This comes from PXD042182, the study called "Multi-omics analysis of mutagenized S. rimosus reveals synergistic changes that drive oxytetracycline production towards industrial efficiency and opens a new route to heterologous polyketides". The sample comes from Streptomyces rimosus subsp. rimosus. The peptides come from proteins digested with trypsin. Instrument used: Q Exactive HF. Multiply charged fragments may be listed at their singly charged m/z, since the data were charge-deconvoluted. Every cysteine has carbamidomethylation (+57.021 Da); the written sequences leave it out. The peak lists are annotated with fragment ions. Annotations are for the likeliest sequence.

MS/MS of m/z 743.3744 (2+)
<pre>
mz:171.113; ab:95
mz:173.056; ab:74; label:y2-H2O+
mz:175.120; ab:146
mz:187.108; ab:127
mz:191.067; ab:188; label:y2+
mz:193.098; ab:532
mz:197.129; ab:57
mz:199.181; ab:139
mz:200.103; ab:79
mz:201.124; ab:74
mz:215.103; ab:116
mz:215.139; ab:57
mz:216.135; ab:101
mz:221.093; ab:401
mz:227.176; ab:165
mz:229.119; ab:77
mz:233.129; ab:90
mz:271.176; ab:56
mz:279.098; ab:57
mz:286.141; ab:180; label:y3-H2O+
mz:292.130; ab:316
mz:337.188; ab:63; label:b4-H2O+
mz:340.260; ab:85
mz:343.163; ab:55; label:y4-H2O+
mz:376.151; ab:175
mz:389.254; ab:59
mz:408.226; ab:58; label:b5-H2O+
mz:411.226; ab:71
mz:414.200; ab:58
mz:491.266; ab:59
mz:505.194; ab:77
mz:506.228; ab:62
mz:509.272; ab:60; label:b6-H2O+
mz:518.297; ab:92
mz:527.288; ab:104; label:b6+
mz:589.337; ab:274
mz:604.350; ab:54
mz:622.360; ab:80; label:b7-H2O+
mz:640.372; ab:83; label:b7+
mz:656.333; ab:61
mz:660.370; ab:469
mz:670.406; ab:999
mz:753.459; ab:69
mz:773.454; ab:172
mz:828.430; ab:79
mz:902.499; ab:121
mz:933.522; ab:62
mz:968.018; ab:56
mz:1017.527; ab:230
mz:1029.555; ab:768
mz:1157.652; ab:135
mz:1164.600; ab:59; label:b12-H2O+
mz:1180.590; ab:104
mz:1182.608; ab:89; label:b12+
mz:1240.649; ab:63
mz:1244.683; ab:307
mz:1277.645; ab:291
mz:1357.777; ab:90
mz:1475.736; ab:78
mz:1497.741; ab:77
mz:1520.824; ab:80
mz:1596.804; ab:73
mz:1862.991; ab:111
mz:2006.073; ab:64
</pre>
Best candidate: GPSIATIEQLDGLDG
ID confidence: probable
Mods: none; Elemental formula: C63H104N16O25; Matched intensity: 12%; Backbone bonds with an ion: 4 of 14; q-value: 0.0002; Species: Streptomyces rimosus; Precursor neutral mass: 1484.734 Da; Order not fixed by the main ion series: G1-T6, E8-G12, D14-G15